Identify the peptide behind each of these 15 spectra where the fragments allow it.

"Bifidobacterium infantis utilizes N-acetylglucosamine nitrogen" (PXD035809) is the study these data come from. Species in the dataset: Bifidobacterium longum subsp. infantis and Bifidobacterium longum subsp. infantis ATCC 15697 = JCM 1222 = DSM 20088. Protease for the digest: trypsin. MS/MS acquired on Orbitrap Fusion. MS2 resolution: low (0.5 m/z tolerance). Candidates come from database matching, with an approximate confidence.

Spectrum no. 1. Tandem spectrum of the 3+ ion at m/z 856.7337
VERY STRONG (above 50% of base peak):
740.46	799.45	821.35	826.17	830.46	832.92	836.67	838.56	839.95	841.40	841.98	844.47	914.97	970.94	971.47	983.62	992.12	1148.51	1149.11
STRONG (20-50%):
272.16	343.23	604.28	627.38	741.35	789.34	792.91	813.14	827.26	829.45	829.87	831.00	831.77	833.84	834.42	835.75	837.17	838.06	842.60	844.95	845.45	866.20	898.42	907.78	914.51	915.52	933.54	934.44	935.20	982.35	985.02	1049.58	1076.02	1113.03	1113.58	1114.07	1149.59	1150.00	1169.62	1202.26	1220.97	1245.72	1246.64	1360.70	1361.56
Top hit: ATILEVINEC[+45.9877]IDGPAEM[+15.9949]SEFAPR isolated at M+1
Confidence: 0.85
Protein match: Polyribonucleotide nucleotidyltransferase (pnp, B7GNH2)
Neutral mass: 2567.179 Da (M+1 peak)
Ions assigned: 272.16 = y2, 343.23 = y3, 604.28 = y11²⁺, 627.38 = b6, 740.46 = b7, 741.35 = b7 isotope, 792.91 = y14²⁺, 914.51 = y16²⁺, 970.94 = y17²⁺, 982.35 = y8, 983.62 = b9, 1113.03 = b20²⁺, 1148.51 = b21²⁺, 1245.72 = b11, 1360.70 = b12, 1361.56 = b12 isotope

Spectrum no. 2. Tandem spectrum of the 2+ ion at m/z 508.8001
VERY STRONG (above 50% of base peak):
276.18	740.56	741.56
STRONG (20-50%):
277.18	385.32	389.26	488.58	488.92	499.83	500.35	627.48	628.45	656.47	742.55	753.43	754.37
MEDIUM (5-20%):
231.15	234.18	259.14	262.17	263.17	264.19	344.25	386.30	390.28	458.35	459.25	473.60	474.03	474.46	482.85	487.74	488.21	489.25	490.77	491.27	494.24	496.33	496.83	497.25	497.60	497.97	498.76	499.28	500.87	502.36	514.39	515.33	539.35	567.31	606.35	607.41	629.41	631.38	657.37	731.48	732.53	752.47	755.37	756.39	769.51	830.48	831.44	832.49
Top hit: FQLIEPLR isolated at M+1
Confidence: 0.95
PTMs: none
Intensity explained: 30%
Bond coverage: 4 of 7
Protein match: GMP synthase [glutamine-hydrolyzing] (guaA, Q8G5P4)
Neutral mass: 1015.586 Da (M+1 peak)
Order not fixed by the main ion series: F1-Q2, P6-R8
Ions assigned: 259.14 = b2-NH3, 276.18 = b2, 385.32 = y3, 386.30 = y3 isotope, 389.26 = b3, 496.33 = y4-H2O, 499.28 = p-H2O²⁺, 502.36 = b4, 514.39 = y4, 627.48 = y5, 631.38 = b5, 740.56 = y6

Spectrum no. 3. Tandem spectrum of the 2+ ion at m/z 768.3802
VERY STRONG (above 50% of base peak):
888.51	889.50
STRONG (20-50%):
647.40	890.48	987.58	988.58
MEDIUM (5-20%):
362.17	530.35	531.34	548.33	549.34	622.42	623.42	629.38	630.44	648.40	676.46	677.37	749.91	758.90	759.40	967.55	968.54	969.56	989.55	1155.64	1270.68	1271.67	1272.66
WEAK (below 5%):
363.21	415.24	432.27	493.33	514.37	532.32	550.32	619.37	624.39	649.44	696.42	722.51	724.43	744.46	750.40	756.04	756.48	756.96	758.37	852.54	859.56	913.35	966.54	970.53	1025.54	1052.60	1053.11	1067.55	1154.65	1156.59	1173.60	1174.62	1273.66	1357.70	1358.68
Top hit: FVDSVVPDPFEQR isolated at M+1
Confidence: 0.99
PTMs: none
Intensity explained: 66%
Bond coverage: 6 of 12
Protein match: Succinate--CoA ligase [ADP-forming] subunit beta (sucC, B7GR21)
Neutral mass: 1534.746 Da (M+1 peak)
Order not fixed by the main ion series: F1-D3, S4-V5, P9-F10, E11-R13
Ions assigned: 362.17 = b3, 415.24 = y3-NH3, 432.27 = y3, 530.35 = b5-H2O, 548.33 = b5, 619.37 = a6, 629.38 = b6-H2O, 630.44 = b6-H2O isotope, 647.40 = b6, 648.40 = b6 isotope, 676.46 = y5, 744.46 = b7, 758.90 = p-H2O²⁺, 859.56 = b8, 888.51 = y7, 889.50 = y7 isotope, 987.58 = y8, 988.58 = y8 isotope, 1155.64 = y10-H2O, 1173.60 = y10, 1174.62 = y10 isotope, 1270.68 = y11-H2O, 1271.67 = y11-NH3, 1272.66 = y11-NH3 isotope

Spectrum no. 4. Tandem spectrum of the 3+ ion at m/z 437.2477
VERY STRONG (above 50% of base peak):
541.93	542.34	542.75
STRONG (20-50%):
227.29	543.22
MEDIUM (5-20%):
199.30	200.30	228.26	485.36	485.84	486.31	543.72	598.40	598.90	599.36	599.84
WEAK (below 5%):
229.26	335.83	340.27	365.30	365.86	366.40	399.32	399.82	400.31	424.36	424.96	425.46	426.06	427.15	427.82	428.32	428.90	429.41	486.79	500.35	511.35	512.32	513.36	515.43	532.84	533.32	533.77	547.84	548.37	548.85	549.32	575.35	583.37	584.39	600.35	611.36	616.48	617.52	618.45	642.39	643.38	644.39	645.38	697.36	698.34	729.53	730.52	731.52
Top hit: ILLGDTLAEAHR isolated at M+1
Confidence: 0.50
Neutral mass: 1308.721 Da (M+1 peak)
Ions assigned: 199.30 = a2 or b4²⁺, 227.29 = b2, 340.27 = b3, 485.36 = y9²⁺, 541.93 = y10²⁺, 583.37 = y5, 598.40 = y11²⁺

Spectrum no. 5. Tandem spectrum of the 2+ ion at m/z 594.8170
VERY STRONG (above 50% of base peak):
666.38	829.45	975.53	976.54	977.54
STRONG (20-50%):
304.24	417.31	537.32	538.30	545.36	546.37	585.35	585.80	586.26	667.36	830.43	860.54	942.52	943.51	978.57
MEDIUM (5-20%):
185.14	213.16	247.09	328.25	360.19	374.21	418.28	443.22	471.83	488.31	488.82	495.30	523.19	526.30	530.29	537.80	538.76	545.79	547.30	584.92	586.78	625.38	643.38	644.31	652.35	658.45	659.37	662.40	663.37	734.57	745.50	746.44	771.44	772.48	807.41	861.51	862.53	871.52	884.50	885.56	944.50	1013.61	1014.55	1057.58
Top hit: VLDDSIQLER isolated at M+1
Confidence: 0.99
PTMs: none
Intensity explained: 31%
Bond coverage: 8 of 9
Protein match: ATP synthase subunit delta (atpH, B7GTZ0)
Neutral mass: 1187.619 Da (M+1 peak)
Order not fixed by the main ion series: V1-L2
Ions assigned: 185.14 = a2, 213.16 = b2, 304.24 = y2, 328.25 = b3, 417.31 = y3, 418.28 = y3 isotope, 443.22 = b4, 488.31 = y8²⁺, 530.29 = b5, 545.36 = y4, 585.80 = p-H2O²⁺, 625.38 = b6-H2O, 643.38 = b6, 658.45 = y5, 745.50 = y6, 771.44 = b7, 860.54 = y7, 861.51 = y7 isotope, 884.50 = b8, 975.53 = y8, 1013.61 = b9

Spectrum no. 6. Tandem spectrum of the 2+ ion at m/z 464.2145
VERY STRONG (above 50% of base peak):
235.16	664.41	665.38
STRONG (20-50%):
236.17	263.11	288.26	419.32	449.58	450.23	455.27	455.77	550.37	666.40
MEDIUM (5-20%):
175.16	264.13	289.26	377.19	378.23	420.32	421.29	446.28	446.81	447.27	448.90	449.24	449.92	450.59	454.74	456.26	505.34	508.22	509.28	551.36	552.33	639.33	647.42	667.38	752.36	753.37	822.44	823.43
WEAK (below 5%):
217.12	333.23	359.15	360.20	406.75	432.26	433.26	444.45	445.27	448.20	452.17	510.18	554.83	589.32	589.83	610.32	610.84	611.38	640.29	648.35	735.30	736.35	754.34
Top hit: DFNMMLR isolated at M+1
Confidence: 0.98
PTMs: none
Intensity explained: 44%
Bond coverage: 5 of 6
Protein match: Glycine--tRNA ligase (glyQS, Q8G7W9)
Neutral mass: 926.414 Da (M+1 peak)
Order not fixed by the main ion series: D1-F2
Ions assigned: 175.16 = y1, 235.16 = a2, 263.11 = b2, 288.26 = y2, 359.15 = b3-H2O, 377.19 = b3, 419.32 = y3, 420.32 = y3 isotope, 454.74 = p-H2O²⁺, 508.22 = b4, 550.37 = y4, 639.33 = b5, 647.42 = y5-NH3, 664.41 = y5, 735.30 = b6-NH3, 752.36 = b6

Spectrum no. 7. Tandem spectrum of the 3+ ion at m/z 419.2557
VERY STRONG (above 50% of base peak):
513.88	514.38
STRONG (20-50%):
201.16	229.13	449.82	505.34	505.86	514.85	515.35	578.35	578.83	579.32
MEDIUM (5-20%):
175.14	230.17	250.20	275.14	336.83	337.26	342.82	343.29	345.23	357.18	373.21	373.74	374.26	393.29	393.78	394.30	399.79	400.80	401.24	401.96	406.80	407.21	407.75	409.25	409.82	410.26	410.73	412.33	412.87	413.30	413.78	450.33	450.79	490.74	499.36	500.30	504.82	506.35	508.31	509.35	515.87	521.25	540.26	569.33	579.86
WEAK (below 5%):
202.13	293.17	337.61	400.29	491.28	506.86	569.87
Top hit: VEQITGKPVKR isolated at M+1
Confidence: 0.99
PTMs: none
Intensity explained: 29%
Bond coverage: 7 of 10
Protein match: UDP-glucose 4-epimerase (Blon_2171, B7GN76)
Neutral mass: 1254.745 Da (M+1 peak)
Order not fixed by the main ion series: G6-K7, P8-K10
Ions assigned: 175.14 = y1, 201.16 = a2, 229.13 = b2, 342.82 = y6²⁺, 357.18 = b3, 393.29 = y7²⁺, 449.82 = y8²⁺, 499.36 = y4, 513.88 = y9²⁺, 578.83 = y10²⁺

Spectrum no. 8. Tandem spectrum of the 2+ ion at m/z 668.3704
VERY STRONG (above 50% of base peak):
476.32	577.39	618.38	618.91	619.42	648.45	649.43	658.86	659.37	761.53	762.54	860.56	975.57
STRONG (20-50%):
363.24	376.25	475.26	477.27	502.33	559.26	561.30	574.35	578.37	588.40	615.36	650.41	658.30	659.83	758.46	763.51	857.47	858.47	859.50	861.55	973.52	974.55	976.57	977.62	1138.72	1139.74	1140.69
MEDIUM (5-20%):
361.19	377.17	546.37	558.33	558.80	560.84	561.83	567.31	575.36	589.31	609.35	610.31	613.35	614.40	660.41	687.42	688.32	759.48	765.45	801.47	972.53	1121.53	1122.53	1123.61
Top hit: VPYDVLATISTR isolated at M+1
Confidence: 0.99
PTMs: none
Intensity explained: 49%
Bond coverage: 9 of 11
Protein match: GMP synthase [glutamine-hydrolyzing] (guaA, Q8G5P4)
Neutral mass: 1334.726 Da (M+1 peak)
Order not fixed by the main ion series: S10-R12
Ions assigned: 363.24 = y3, 475.26 = b4, 476.32 = y4, 546.37 = a5, 574.35 = b5, 575.36 = b5 isotope, 577.39 = y5, 578.37 = y5 isotope, 618.38 = y11²⁺, 648.45 = y6, 658.86 = p-H2O²⁺, 687.42 = b6, 758.46 = b7, 759.48 = b7 isotope, 761.53 = y7, 859.50 = b8, 860.56 = y8, 861.55 = y8 isotope, 972.53 = b9, 975.57 = y9, 976.57 = y9 isotope, 1138.72 = y10, 1139.74 = y10 isotope

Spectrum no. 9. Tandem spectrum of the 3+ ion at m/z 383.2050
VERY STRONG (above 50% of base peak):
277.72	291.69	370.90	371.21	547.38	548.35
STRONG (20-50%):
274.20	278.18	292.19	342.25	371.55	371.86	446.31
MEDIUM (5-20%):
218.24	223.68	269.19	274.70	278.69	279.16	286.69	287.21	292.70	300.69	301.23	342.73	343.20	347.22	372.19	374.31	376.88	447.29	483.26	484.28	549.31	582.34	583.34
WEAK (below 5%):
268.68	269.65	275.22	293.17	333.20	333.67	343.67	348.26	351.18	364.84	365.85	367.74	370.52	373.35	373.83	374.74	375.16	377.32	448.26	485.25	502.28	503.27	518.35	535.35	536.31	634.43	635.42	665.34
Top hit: EKNEVTVEAK isolated at M+1
Confidence: 0.95
PTMs: none
Intensity explained: 30%
Bond coverage: 4 of 9
Protein match: Aminopeptidase N (Blon_2032, B7GUF3)
Neutral mass: 1146.593 Da (M+1 peak)
Order not fixed by the main ion series: E1-V5, A9-K10
Ions assigned: 218.24 = y2, 274.20 = y5²⁺, 291.69 = b5-H2O²⁺, 300.69 = b5²⁺, 342.25 = b6-H2O²⁺, 347.22 = y3, 446.31 = y4, 483.26 = b4-H2O, 547.38 = y5, 582.34 = b5-H2O

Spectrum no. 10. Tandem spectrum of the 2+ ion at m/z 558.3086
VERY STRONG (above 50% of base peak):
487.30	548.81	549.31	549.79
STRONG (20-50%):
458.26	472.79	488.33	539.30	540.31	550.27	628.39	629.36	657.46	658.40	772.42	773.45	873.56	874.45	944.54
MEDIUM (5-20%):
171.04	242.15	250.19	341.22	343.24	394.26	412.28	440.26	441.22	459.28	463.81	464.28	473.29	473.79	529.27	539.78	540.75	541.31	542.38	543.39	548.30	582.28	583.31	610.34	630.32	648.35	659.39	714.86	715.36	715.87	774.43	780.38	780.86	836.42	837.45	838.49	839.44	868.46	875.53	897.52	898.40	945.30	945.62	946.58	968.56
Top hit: GIATDVAPTAAK isolated at M+1
Confidence: 0.99
PTMs: none
Intensity explained: 45%
Bond coverage: 7 of 11
Protein match: Histidine--tRNA ligase (hisS, B7GPS9)
Neutral mass: 1114.603 Da (M+1 peak)
Order not fixed by the main ion series: G1-I2, V6-A7, P8-A10
Ions assigned: 171.04 = b2, 242.15 = b3, 343.24 = b4, 440.26 = b5-H2O, 458.26 = b5, 463.81 = y10-H2O²⁺, 472.79 = y10²⁺, 487.30 = y5, 488.33 = y5 isotope, 539.30 = b6-H2O, 548.81 = p-H2O²⁺, 610.34 = b7-H2O, 628.39 = b7, 657.46 = y7, 772.42 = y8, 773.45 = y8 isotope, 873.56 = y9, 897.52 = b10, 944.54 = y10, 968.56 = b11

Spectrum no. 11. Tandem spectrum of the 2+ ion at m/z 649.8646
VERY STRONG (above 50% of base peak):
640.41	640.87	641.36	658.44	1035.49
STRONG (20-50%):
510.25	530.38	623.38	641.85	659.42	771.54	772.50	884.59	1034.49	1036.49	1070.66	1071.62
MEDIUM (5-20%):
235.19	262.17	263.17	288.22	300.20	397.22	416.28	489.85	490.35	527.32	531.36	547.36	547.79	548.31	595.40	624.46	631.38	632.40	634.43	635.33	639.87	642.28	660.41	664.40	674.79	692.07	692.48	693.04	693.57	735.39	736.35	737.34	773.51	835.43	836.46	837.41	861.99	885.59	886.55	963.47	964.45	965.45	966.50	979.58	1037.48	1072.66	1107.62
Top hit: QVGELIQNQLR isolated at M+1
Confidence: 0.98
PTMs: none
Intensity explained: 21%
Bond coverage: 7 of 10
Protein match: DNA-directed RNA polymerase subunit beta (rpoB, B7GUG7)
Neutral mass: 1297.715 Da (M+1 peak)
Order not fixed by the main ion series: Q1-V2, G3-E4, L10-R11
Ions assigned: 288.22 = y2, 397.22 = b4-NH3, 416.28 = y3, 510.25 = b5-NH3, 527.32 = b5, 530.38 = y4, 623.38 = b6-NH3, 624.46 = b6-NH3 isotope, 658.44 = y5, 771.54 = y6, 884.59 = y7, 1070.66 = y9

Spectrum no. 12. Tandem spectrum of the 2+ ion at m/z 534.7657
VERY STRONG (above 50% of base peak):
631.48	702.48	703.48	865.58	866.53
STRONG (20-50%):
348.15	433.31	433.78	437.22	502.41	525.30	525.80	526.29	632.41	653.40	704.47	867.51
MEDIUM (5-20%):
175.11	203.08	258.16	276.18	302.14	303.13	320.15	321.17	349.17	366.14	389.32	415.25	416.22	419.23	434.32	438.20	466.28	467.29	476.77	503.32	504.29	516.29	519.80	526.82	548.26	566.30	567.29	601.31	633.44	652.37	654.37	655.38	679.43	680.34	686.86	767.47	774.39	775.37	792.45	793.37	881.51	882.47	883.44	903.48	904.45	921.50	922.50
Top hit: DSYAELLEK isolated at M+1
Confidence: 0.99
PTMs: none
Intensity explained: 55%
Bond coverage: 8 of 8
Protein match: Large ribosomal subunit protein uL13 (rplM, B7GNE8)
Neutral mass: 1067.517 Da (M+1 peak)
Order not fixed by the main ion series: none
Ions assigned: 175.11 = a2, 203.08 = b2, 258.16 = y2-H2O, 276.18 = y2, 348.15 = b3-H2O, 366.14 = b3, 389.32 = y3, 419.23 = b4-H2O, 433.31 = y7²⁺, 437.22 = b4, 476.77 = y8²⁺, 502.41 = y4, 525.30 = p-H2O²⁺, 548.26 = b5-H2O, 566.30 = b5, 631.48 = y5, 679.43 = b6, 702.48 = y6, 774.39 = b7-H2O, 792.45 = b7, 793.37 = b7 isotope, 865.58 = y7, 866.53 = y7 isotope, 903.48 = b8-H2O, 921.50 = b8, 922.50 = b8 isotope

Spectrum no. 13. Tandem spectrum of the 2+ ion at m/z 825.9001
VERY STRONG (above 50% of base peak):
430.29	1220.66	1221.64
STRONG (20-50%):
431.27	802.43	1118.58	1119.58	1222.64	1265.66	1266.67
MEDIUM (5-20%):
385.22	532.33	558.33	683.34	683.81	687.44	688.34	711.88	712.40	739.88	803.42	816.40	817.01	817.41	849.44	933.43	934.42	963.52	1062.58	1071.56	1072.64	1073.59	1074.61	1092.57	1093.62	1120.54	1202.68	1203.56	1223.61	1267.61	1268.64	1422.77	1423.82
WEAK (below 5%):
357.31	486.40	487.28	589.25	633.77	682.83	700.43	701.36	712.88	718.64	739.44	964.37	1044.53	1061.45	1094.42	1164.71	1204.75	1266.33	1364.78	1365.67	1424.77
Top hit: TALVFGQMDEQPGTR isolated at M+1
Confidence: 0.90
Could also be: TALVFGQ[Deamidated]MDEQPGTR (0.05)
PTMs: none
Intensity explained: 64%
Bond coverage: 10 of 14
Protein match: ATP synthase subunit beta (atpD, B7GTZ3)
Neutral mass: 1649.786 Da (M+1 peak)
Order not fixed by the main ion series: T1-A2, P12-R15
Ions assigned, taking the likeliest candidate: 357.31 = a4, 385.22 = b4, 430.29 = y4, 431.27 = y4 isotope, 532.33 = b5, 558.33 = y5, 589.25 = b6, 682.83 = y12²⁺, 687.44 = y6, 700.43 = b7-NH3, 739.44 = y13²⁺, 802.43 = y7, 803.42 = y7 isotope, 816.40 = p-H2O²⁺, 933.43 = y8, 934.42 = y8 isotope, 963.52 = b9, 964.37 = b9 isotope, 1044.53 = y9-NH3, 1061.45 = y9, 1092.57 = b10, 1093.62 = b10 isotope, 1118.58 = y10, 1119.58 = y10 isotope, 1202.68 = b11-H2O, 1220.66 = b11, 1221.64 = b11 isotope, 1265.66 = y11, 1364.78 = y12, 1365.67 = y12 isotope

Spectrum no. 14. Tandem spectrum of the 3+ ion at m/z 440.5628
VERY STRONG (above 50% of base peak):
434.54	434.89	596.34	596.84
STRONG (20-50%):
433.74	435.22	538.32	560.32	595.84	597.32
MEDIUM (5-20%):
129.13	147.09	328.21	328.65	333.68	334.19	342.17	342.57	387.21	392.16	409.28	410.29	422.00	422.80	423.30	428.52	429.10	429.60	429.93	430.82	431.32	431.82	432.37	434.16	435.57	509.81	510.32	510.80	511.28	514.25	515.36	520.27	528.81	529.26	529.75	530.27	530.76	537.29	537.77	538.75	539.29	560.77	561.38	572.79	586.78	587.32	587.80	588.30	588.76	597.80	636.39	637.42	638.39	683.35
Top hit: KGDTSGHVQYVK isolated at M+1
Confidence: 0.99
PTMs: none
Intensity explained: 24%
Bond coverage: 6 of 11
Protein match: Phosphoribosyl-AMP cyclohydrolase (hisI, B7GQS6)
Neutral mass: 1318.667 Da (M+1 peak)
Order not fixed by the main ion series: G2-D3, T4-G6, V8-Q9, Y10-V11
Ions assigned: 129.13 = y1-H2O, 147.09 = y1, 342.17 = b7²⁺, 387.21 = y6²⁺, 409.28 = y3, 434.54 = p-H2O³⁺, 509.81 = y9²⁺, 520.27 = y4-NH3, 537.29 = y4 or b10²⁺, 586.78 = b11²⁺ or y11-H2O²⁺, 595.84 = y11²⁺, 636.39 = y5, 683.35 = b7

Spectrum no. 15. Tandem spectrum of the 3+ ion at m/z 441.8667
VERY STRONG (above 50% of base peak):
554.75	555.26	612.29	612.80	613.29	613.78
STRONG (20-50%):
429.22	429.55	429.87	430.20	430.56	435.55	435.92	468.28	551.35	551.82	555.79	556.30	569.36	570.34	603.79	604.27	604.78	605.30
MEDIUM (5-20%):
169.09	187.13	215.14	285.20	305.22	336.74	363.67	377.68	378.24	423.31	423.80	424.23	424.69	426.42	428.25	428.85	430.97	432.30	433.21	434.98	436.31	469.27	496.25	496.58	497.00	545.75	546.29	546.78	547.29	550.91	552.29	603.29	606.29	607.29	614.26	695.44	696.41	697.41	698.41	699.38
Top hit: VDSHDAETYSAK isolated at M+1
Confidence: 0.99
PTMs: none
Intensity explained: 21%
Bond coverage: 5 of 11
Protein match: Oligoribonuclease (orn, Q8G3N5)
Neutral mass: 1322.578 Da (M+1 peak)
Order not fixed by the main ion series: S3-E7, S10-K12
Ions assigned: 187.13 = a2, 215.14 = b2, 305.22 = y3, 377.68 = b7²⁺, 428.25 = b8²⁺, 435.92 = p-H2O³⁺, 468.28 = y4, 554.75 = y10²⁺, 569.36 = y5, 612.29 = y11²⁺